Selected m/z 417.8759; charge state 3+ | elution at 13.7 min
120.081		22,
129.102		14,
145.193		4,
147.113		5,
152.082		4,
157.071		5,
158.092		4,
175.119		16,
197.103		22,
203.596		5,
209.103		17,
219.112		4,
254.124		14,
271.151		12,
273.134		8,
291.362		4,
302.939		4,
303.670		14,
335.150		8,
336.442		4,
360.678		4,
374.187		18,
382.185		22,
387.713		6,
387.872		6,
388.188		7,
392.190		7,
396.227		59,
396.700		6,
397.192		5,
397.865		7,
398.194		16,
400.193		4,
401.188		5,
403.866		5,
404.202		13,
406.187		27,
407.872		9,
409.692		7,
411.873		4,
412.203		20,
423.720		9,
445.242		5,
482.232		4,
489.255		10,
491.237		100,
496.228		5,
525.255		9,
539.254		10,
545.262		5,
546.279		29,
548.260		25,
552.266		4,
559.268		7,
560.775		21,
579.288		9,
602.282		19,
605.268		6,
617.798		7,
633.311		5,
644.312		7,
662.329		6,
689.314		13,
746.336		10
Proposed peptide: [Carbamidomethyl]-GRFAGSGRAC[Carbamidomethyl]R
Match probability: 75%
Fragment matches: F immonium = 120.081 | y1-NH3 = 158.092 | y1 = 175.119 | y3 2+ = 203.596 | FA internal = 219.112 | b2-NH3 = 254.124 | b2 = 271.151 | y4-NH3 2+ = 273.134 | y2 = 335.150 | y7 2+ = 382.185 | y3 = 406.187 | prec-H2O 3+ = 411.873 | prec-NH3 3+ = 412.203 | b8 2+ = 423.720 | y9-H2O 2+ = 482.232 | b4 = 489.255 | y9 2+ = 491.237 | b10 2+ = 539.254 | y4-NH3 = 545.262 | b5 = 546.279 | y10-NH3 2+ = 560.775 | y5-NH3 = 602.282 | b6 = 633.311 | y6-NH3 = 689.314 | y7-NH3 = 746.336

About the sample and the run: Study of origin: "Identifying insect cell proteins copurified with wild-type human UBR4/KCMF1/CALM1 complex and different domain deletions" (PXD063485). Sample source (organism): Trichoplusia ni. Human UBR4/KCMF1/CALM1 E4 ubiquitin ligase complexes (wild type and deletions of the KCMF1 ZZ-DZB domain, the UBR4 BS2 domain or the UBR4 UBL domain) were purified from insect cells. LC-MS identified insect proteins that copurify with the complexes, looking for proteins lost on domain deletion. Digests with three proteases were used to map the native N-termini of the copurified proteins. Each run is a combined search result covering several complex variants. Conditions of this sample: strain: High Five cells; material: purified recombinant human UBR4/KCMF1/CALM1 complex with copurified insect proteins; extract: HisTrap affinity and size-exclusion purification. Digested with trypsin. Spectra were recorded on Orbitrap Exploris 480 using HCD fragmentation.